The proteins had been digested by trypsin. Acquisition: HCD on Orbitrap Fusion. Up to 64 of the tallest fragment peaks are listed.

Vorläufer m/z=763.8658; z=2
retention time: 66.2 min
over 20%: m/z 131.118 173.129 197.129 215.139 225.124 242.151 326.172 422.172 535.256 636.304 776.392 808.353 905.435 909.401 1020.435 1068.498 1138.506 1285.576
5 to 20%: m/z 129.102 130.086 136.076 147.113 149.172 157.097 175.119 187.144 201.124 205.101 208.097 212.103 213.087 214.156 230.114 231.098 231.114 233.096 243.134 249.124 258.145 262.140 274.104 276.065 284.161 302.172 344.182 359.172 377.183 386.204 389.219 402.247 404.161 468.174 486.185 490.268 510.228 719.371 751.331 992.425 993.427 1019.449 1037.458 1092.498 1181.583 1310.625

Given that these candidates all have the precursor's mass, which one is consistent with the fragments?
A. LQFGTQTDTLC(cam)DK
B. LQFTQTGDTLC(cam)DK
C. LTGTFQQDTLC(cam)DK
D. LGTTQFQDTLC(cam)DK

LQFTQTGDTLC(cam)DK (B). Matched b and y ions by option: 11 for A, 16 for B, 8 for C and 7 for D.

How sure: 0.99
Identified fragments: y1 = 147.11 | y2 = 262.14 | y3 = 422.17 | y4 = 535.26 | y5 = 636.30 | y6 = 751.33 | y7 = 808.35 | y8 = 909.40 | y9 = 1037.46 | y10 = 1138.51 | y11 = 1285.58 | b2 = 242.15 | b3 = 389.22 | b4 = 490.27 | b6 = 719.37 | b7 = 776.39 | y1-H2O = 129.10 | y1-NH3 = 130.09 | y3-H2O = 404.16 | y9-H2O = 1019.45 | y9-NH3 = 1020.44 | y9-H2O^2 = 510.23 | b2-NH3 = 225.12 | a2 = 214.16 | internal TQ-H2O = 212.10 | internal TQ = 230.11 | internal FT-H2O = 231.11 | internal FT = 249.12 | internal TGD = 274.10 | internal C(cam)D = 276.07 | internal QFT-H2O = 359.17 | internal QFT = 377.18
Probable second peptide in the scan: ITEIYEGTSEVQR, 2+, precursor 762.88. Ions: y1 = 175.12 | b2 = 215.14 | b3 = 344.18 | y3 = 402.25 | y8 = 905.44 | y9 = 1068.50 | y10 = 1181.58 | y11 = 1310.63